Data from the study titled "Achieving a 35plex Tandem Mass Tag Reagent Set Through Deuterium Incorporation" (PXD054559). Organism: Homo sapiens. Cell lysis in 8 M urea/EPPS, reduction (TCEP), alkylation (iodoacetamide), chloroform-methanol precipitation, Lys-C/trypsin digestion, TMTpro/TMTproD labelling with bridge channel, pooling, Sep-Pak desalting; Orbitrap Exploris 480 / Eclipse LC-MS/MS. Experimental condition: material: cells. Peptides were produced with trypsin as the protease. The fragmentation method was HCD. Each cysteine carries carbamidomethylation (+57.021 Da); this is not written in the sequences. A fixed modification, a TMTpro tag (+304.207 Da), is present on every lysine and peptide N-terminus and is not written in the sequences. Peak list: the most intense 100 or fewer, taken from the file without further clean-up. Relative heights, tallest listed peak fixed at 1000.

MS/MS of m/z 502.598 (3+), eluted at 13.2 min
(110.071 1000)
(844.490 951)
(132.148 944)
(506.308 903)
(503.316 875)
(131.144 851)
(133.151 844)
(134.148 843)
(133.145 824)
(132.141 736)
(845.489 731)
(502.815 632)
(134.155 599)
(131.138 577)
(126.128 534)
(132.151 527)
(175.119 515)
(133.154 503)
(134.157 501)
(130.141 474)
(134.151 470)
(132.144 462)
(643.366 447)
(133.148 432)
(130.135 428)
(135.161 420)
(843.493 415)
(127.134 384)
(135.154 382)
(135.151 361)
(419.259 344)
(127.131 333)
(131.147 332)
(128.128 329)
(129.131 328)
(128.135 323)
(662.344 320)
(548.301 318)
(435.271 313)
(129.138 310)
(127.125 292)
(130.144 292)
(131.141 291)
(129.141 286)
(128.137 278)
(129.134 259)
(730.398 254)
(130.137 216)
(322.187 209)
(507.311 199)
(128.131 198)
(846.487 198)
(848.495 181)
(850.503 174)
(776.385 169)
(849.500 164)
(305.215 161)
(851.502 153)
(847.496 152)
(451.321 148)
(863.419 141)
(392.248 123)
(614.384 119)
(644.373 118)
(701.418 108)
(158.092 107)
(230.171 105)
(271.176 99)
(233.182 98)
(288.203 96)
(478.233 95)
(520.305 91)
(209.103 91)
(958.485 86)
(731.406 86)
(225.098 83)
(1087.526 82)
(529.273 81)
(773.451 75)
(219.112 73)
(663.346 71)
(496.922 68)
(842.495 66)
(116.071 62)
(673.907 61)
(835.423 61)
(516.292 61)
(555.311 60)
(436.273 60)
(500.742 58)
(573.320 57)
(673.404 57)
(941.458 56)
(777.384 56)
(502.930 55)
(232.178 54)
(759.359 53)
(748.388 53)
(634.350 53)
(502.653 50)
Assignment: NENNSHAFIR
Estimated confidence: high, 99%
Modified residues: only the fixed ones
Matched intensity: 79%
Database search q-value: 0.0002
Source protein: Sister chromatid cohesion protein PDS5 homolog B (PDS5B, Q9NTI5)
Organism: Homo sapiens
Observed mass: 1504.772 Da
Stretches of unproven order: none
Matched peaks: 110.07: H immonium | 126.13: reporter ion | 127.13: reporter ion | 127.13: reporter ion | 127.13: reporter ion | 128.13: reporter ion | 128.13: reporter ion | 128.14: reporter ion | 128.14: reporter ion | 129.13: reporter ion | 129.13: reporter ion | 129.14: reporter ion | 129.14: reporter ion | 130.14: reporter ion | 130.14: reporter ion | 130.14: reporter ion | 130.14: reporter ion | 131.14: reporter ion | 131.14: reporter ion | 131.14: reporter ion | 131.15: reporter ion | 132.14: reporter ion | 132.14: reporter ion | 132.15: reporter ion | 132.15: reporter ion | 133.15: reporter ion | 133.15: reporter ion | 133.15: reporter ion | 133.15: reporter ion | 134.15: reporter ion | 134.15: reporter ion | 134.16: reporter ion | 134.16: reporter ion | 135.15: reporter ion | 135.15: reporter ion | 135.16: reporter ion | 158.09: y1-NH3 | 175.12: y1 | 209.10: internal HA | 219.11: internal AF | 225.10: internal SH | 271.18: y2-NH3 | 288.20: y2 | 305.22: whole tag | 322.19: y5++ | 419.26: b1 | 435.27: y3 | 436.27: y3 iso1 | 496.92: p-NH3+++ | 500.74: b6++ | 506.31: y4 | 507.31: y4 iso1 | 520.31: a2 | 548.30: b2 | 634.35: a3 | 643.37: y5 | 644.37: y5 iso1 | 662.34: b3 | 663.35: b3 iso1 | 730.40: y6 | 731.41: y6 iso1 | 748.39: a4 | 759.36: b4-NH3 | 776.39: b4 | 777.38: b4 iso1 | 835.42: a5 | 863.42: b5 | 941.46: y8-NH3 | 958.49: y8 | 1087.53: y9